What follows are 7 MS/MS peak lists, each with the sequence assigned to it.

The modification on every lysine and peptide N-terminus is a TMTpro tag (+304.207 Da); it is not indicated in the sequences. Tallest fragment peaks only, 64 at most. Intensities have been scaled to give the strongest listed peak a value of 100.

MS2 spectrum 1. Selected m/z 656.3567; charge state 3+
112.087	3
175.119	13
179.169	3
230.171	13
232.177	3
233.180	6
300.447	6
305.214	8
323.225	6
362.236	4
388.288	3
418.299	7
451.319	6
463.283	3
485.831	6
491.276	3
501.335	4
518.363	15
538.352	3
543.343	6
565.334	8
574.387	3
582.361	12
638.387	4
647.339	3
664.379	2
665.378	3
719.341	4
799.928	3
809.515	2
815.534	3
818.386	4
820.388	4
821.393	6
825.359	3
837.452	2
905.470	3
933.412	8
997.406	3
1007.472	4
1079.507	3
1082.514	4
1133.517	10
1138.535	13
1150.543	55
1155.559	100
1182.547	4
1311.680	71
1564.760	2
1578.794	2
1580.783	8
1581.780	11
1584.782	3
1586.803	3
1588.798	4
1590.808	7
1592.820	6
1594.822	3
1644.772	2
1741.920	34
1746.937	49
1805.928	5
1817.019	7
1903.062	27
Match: GEM[Oxidation]EDDKSK (0.90)
Precursor mass error: -0.8 ppm; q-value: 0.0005; From protein: Golgin subfamily A member 4 (GOLGA4, Q13439); Residues whose order the peaks leave open: E4-D5
Assigned peaks:
112.087	3	?
175.119	13	?
179.169	3	?
230.171	13	?
232.177	3	?
233.180	6	?
300.447	6	?
305.214	8	tag ion
323.225	6	?
362.236	4	b1
388.288	3	?
418.299	7	?
451.319	6	y1
463.283	3	a2
485.831	6	y3 2+
491.276	3	b2
501.335	4	?
518.363	15	?
538.352	3	y2
543.343	6	y4 2+
565.334	8	?
574.387	3	?
582.361	12	?
638.387	4	?
647.339	3	?
664.379	2	?
665.378	3	y6 2+
719.341	4	?
799.928	3	?
809.515	2	?
815.534	3	?
818.386	4	b5-CH4SO
820.388	4	?
821.393	6	?
825.359	3	?
837.452	2	?
905.470	3	?
933.412	8	b6-CH4SO
997.406	3	b6
1007.472	4	?
1079.507	3	?
1082.514	4	?
1133.517	10	?
1138.535	13	?
1150.543	55	?
1155.559	100	?
1182.547	4	?
1311.680	71	?
1564.760	2	?
1578.794	2	?
1580.783	8	?
1581.780	11	?
1584.782	3	?
1586.803	3	?
1588.798	4	y8-NH3
1590.808	7	?
1592.820	6	?
1594.822	3	?
1644.772	2	?
1741.920	34	?
1746.937	49	?
1805.928	5	?
1817.019	7	?
1903.062	27	?

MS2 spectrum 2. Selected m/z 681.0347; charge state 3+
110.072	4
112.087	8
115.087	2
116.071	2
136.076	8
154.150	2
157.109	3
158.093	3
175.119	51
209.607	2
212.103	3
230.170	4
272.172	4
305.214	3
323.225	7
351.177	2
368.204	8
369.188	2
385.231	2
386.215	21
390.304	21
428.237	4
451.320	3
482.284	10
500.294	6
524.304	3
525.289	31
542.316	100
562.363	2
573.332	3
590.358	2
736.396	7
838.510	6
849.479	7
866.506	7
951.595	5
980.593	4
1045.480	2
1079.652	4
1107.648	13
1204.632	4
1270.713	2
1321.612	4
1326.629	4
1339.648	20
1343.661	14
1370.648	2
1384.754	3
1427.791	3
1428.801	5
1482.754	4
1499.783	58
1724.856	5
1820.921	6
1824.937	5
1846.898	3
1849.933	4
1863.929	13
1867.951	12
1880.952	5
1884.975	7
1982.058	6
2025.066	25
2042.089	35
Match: REYLLQYNDPNRR (0.99)
Precursor mass error: -0.1 ppm; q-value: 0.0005; From protein: NADH dehydrogenase [ubiquinone] 1 beta subcomplex subunit 4 (NDUFB4, O95168); Residues whose order the peaks leave open: R1-E2, Y3-L4, L5-Q6, P10-R12
Assigned peaks:
110.072	4	?
112.087	8	imm R-NH3
115.087	2	?
116.071	2	?
136.076	8	imm Y
154.150	2	?
157.109	3	y1-H2O
158.093	3	y1-NH3
175.119	51	y1
209.607	2	?
212.103	3	internal PN
230.170	4	?
272.172	4	?
305.214	3	tag ion
323.225	7	?
351.177	2	?
368.204	8	internal PNR
369.188	2	?
385.231	2	?
386.215	21	?
390.304	21	?
428.237	4	y3-NH3
451.320	3	?
482.284	10	?
500.294	6	?
524.304	3	y4-H2O
525.289	31	y4-NH3
542.316	100	y4
562.363	2	a2
573.332	3	b2-NH3
590.358	2	b2
736.396	7	b3-NH3
838.510	6	a4
849.479	7	b4-NH3
866.506	7	b4
951.595	5	?
980.593	4	?
1045.480	2	y8-NH3
1079.652	4	a6
1107.648	13	b6
1204.632	4	?
1270.713	2	b7
1321.612	4	?
1326.629	4	?
1339.648	20	?
1343.661	14	?
1370.648	2	?
1384.754	3	b8
1427.791	3	?
1428.801	5	?
1482.754	4	b9-NH3
1499.783	58	b9
1724.856	5	?
1820.921	6	?
1824.937	5	?
1846.898	3	?
1849.933	4	?
1863.929	13	?
1867.951	12	?
1880.952	5	?
1884.975	7	?
1982.058	6	?
2025.066	25	?
2042.089	35	?

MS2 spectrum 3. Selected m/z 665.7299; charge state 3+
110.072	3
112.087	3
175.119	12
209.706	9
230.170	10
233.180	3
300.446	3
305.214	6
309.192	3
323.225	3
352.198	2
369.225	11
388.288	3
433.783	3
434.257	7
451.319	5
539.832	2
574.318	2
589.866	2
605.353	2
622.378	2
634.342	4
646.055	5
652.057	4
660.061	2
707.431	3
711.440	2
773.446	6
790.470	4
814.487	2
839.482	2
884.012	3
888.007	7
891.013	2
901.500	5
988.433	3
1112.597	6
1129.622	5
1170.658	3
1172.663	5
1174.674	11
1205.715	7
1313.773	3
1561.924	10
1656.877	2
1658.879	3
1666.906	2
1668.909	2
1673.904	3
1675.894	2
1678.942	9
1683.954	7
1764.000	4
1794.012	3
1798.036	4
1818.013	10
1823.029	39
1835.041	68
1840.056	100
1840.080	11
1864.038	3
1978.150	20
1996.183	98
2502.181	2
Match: EKPNQPAPRPPR (0.90)
Precursor mass error: +0.4 ppm; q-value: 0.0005; From protein: UBX domain-containing protein 6 (UBXN6, Q9BZV1); Residues whose order the peaks leave open: P3-Q5, P6-A7, P8-R9
Assigned peaks:
110.072	3	?
112.087	3	imm R-NH3
175.119	12	y1
209.706	9	?
230.170	10	?
233.180	3	?
300.446	3	?
305.214	6	tag ion
309.192	3	?
323.225	3	?
352.198	2	y3-NH3
369.225	11	y3
388.288	3	?
433.783	3	b2 2+
434.257	7	b1
451.319	5	?
539.832	2	?
574.318	2	?
589.866	2	?
605.353	2	y5-NH3
622.378	2	y5
634.342	4	?
646.055	5	?
652.057	4	?
660.061	2	parent-NH3 3+
707.431	3	?
711.440	2	?
773.446	6	y7-NH3
790.470	4	y7
814.487	2	?
839.482	2	?
884.012	3	?
888.007	7	?
891.013	2	?
901.500	5	y8-NH3
988.433	3	?
1112.597	6	y10-NH3
1129.622	5	y10
1170.658	3	?
1172.663	5	?
1174.674	11	?
1205.715	7	b5
1313.773	3	?
1561.924	10	y11
1656.877	2	?
1658.879	3	?
1666.906	2	?
1668.909	2	?
1673.904	3	?
1675.894	2	?
1678.942	9	?
1683.954	7	?
1764.000	4	?
1794.012	3	?
1798.036	4	?
1818.013	10	?
1823.029	39	?
1835.041	68	?
1840.056	100	?
1840.080	11	?
1864.038	3	?
1978.150	20	?
1996.183	98	?
2502.181	2	?

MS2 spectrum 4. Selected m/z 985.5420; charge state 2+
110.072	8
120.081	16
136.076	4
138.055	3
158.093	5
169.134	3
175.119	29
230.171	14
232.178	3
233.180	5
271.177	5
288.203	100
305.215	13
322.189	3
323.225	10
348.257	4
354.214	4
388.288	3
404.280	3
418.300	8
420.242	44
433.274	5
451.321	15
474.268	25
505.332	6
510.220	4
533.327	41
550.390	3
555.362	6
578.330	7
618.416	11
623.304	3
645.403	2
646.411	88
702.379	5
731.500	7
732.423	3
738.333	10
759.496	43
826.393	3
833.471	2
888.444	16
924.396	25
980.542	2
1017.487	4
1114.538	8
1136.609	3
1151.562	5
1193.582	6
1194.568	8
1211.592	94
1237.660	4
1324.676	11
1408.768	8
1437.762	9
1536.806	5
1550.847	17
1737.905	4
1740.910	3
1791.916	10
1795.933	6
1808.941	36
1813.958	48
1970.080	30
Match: DILIPPEGELDADLR (0.99)
Precursor mass error: +0.1 ppm; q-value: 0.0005; From protein: Titin (TTN, Q8WZ42); Residues whose order the peaks leave open: G8-E9, L10-D11, A12-D13
Assigned peaks:
110.072	8	?
120.081	16	?
136.076	4	?
138.055	3	?
158.093	5	y1-NH3
169.134	3	?
175.119	29	y1
230.171	14	?
232.178	3	?
233.180	5	?
271.177	5	y2-NH3
288.203	100	y2
305.215	13	tag ion
322.189	3	?
323.225	10	?
348.257	4	?
354.214	4	?
388.288	3	?
404.280	3	?
418.300	8	?
420.242	44	b1
433.274	5	?
451.321	15	?
474.268	25	y4
505.332	6	a2
510.220	4	internal PPEGE
533.327	41	b2
550.390	3	?
555.362	6	?
578.330	7	?
618.416	11	a3
623.304	3	internal PPEGEL
645.403	2	?
646.411	88	b3
702.379	5	y6
731.500	7	a4
732.423	3	?
738.333	10	?
759.496	43	b4
826.393	3	?
833.471	2	?
888.444	16	y8
924.396	25	?
980.542	2	?
1017.487	4	y9
1114.538	8	y10
1136.609	3	?
1151.562	5	?
1193.582	6	y11-H2O
1194.568	8	y11-NH3
1211.592	94	y11
1237.660	4	?
1324.676	11	y12
1408.768	8	?
1437.762	9	y13
1536.806	5	?
1550.847	17	y14
1737.905	4	?
1740.910	3	?
1791.916	10	?
1795.933	6	?
1808.941	36	?
1813.958	48	?
1970.080	30	parent

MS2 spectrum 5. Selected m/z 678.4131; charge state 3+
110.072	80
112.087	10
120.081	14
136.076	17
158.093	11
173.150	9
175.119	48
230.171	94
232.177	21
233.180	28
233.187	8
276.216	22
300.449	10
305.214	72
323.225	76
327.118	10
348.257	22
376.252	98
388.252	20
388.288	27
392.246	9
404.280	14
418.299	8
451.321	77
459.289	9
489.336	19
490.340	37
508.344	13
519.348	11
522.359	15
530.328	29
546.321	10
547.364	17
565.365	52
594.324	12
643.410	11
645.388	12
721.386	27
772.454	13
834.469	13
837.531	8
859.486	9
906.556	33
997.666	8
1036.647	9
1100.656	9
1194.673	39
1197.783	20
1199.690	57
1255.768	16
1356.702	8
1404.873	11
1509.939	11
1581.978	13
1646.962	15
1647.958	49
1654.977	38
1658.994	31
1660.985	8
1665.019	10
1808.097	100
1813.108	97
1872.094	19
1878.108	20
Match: M[Oxidation]AALESLKGGK (0.90)
Precursor mass error: +0.1 ppm; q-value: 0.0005; From protein: Myomesin-1 (MYOM1, P52179); Residues whose order the peaks leave open: L4-E5, S6-L7
Assigned peaks:
110.072	80	?
112.087	10	?
120.081	14	?
136.076	17	?
158.093	11	?
173.150	9	?
175.119	48	?
230.171	94	?
232.177	21	?
233.180	28	?
233.187	8	?
276.216	22	?
300.449	10	?
305.214	72	tag ion
323.225	76	?
327.118	10	?
348.257	22	?
376.252	98	?
388.252	20	?
388.288	27	?
392.246	9	?
404.280	14	?
418.299	8	?
451.321	77	y1
459.289	9	b2-CH4SO
489.336	19	?
490.340	37	?
508.344	13	y2
519.348	11	?
522.359	15	?
530.328	29	b3-CH4SO
546.321	10	?
547.364	17	y5-NH3 2+
565.365	52	y3
594.324	12	b3
643.410	11	b4-CH4SO
645.388	12	?
721.386	27	?
772.454	13	b5-CH4SO
834.469	13	?
837.531	8	?
859.486	9	b6-CH4SO
906.556	33	?
997.666	8	y4
1036.647	9	?
1100.656	9	?
1194.673	39	?
1197.783	20	y6
1199.690	57	?
1255.768	16	?
1356.702	8	?
1404.873	11	b8-CH4SO
1509.939	11	?
1581.978	13	y10
1646.962	15	?
1647.958	49	?
1654.977	38	?
1658.994	31	?
1660.985	8	?
1665.019	10	?
1808.097	100	?
1813.108	97	?
1872.094	19	?
1878.108	20	?

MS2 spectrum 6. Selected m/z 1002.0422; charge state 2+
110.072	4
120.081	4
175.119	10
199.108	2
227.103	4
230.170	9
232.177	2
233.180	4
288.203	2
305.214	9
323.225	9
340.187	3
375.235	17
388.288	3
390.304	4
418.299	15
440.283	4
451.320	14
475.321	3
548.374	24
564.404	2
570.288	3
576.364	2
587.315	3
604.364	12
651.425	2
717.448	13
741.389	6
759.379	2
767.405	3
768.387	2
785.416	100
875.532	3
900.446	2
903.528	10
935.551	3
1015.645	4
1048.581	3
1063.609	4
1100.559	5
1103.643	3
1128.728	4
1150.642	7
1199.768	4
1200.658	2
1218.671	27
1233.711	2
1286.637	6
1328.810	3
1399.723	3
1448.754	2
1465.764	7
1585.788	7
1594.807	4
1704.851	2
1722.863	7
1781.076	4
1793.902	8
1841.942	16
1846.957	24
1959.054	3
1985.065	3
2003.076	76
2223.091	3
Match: LGELWVTDPTPDSLR (0.99)
Precursor mass error: +0.1 ppm; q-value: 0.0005; From protein: Tenascin-X (TNXB, P22105); Residues whose order the peaks leave open: V6-T7, P9-T10, P11-D12
Assigned peaks:
110.072	4	?
120.081	4	?
175.119	10	y1
199.108	2	internal PT
227.103	4	?
230.170	9	?
232.177	2	?
233.180	4	?
288.203	2	y2
305.214	9	tag ion
323.225	9	?
340.187	3	?
375.235	17	y3
388.288	3	?
390.304	4	a1
418.299	15	b1
440.283	4	?
451.320	14	?
475.321	3	b2
548.374	24	?
564.404	2	?
570.288	3	y5-NH3
576.364	2	a3
587.315	3	y5
604.364	12	b3
651.425	2	?
717.448	13	b4
741.389	6	?
759.379	2	?
767.405	3	y7-H2O
768.387	2	y7-NH3
785.416	100	y7
875.532	3	a5
900.446	2	y8
903.528	10	b5
935.551	3	?
1015.645	4	?
1048.581	3	?
1063.609	4	?
1100.559	5	y10
1103.643	3	b7
1128.728	4	?
1150.642	7	?
1199.768	4	?
1200.658	2	b8-H2O
1218.671	27	b8
1233.711	2	?
1286.637	6	y11
1328.810	3	?
1399.723	3	y12
1448.754	2	?
1465.764	7	?
1585.788	7	y14
1594.807	4	?
1704.851	2	?
1722.863	7	?
1781.076	4	?
1793.902	8	?
1841.942	16	?
1846.957	24	?
1959.054	3	?
1985.065	3	?
2003.076	76	parent
2223.091	3	?

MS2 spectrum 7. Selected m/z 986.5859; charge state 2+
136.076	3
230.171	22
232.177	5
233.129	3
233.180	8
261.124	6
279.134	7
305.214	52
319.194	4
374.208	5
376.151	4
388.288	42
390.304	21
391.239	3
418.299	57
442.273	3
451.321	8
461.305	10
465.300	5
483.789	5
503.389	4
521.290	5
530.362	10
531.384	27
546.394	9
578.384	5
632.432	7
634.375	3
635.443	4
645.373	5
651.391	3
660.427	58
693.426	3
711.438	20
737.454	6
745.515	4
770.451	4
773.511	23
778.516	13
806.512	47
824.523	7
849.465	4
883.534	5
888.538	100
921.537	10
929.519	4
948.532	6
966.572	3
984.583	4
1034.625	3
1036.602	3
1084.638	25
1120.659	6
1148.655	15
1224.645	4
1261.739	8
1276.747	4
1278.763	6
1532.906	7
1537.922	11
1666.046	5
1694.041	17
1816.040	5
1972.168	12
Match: SEISQVFEIALK (0.90)
Precursor mass error: +1.8 ppm; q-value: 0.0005; From protein: Double-stranded RNA-binding protein Staufen homolog 1 (STAU1, O95793); Residues whose order the peaks leave open: S1-E2, S4-Q5, F7-E8, A10-L11
Assigned peaks:
136.076	3	?
230.171	22	?
232.177	5	?
233.129	3	?
233.180	8	?
261.124	6	?
279.134	7	?
305.214	52	tag ion
319.194	4	?
374.208	5	?
376.151	4	?
388.288	42	?
390.304	21	?
391.239	3	?
418.299	57	?
442.273	3	?
451.321	8	y1
461.305	10	?
465.300	5	?
483.789	5	?
503.389	4	?
521.290	5	b2
530.362	10	?
531.384	27	?
546.394	9	y2-H2O
578.384	5	?
632.432	7	?
634.375	3	b3
635.443	4	y3
645.373	5	?
651.391	3	?
660.427	58	?
693.426	3	?
711.438	20	?
737.454	6	?
745.515	4	?
770.451	4	?
773.511	23	?
778.516	13	?
806.512	47	?
824.523	7	?
849.465	4	b5
883.534	5	?
888.538	100	?
921.537	10	?
929.519	4	?
948.532	6	b6
966.572	3	?
984.583	4	?
1034.625	3	?
1036.602	3	?
1084.638	25	?
1120.659	6	?
1148.655	15	?
1224.645	4	b8
1261.739	8	?
1276.747	4	?
1278.763	6	?
1532.906	7	?
1537.922	11	?
1666.046	5	?
1694.041	17	?
1816.040	5	?
1972.168	12	parent

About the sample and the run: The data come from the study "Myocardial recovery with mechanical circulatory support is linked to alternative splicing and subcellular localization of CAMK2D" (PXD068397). Organism of origin: Homo sapiens. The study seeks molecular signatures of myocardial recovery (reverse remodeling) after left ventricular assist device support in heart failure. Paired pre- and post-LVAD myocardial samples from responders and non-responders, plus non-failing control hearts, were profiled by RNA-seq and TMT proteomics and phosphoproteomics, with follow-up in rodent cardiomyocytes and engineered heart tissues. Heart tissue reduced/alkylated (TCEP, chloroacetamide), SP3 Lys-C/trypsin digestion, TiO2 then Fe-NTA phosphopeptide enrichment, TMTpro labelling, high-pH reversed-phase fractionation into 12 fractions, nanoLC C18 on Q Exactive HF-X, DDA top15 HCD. Digestion: trypsin. Analysis was carried out on Q Exactive HF-X. Note that fragments of known charge are reported as if singly charged.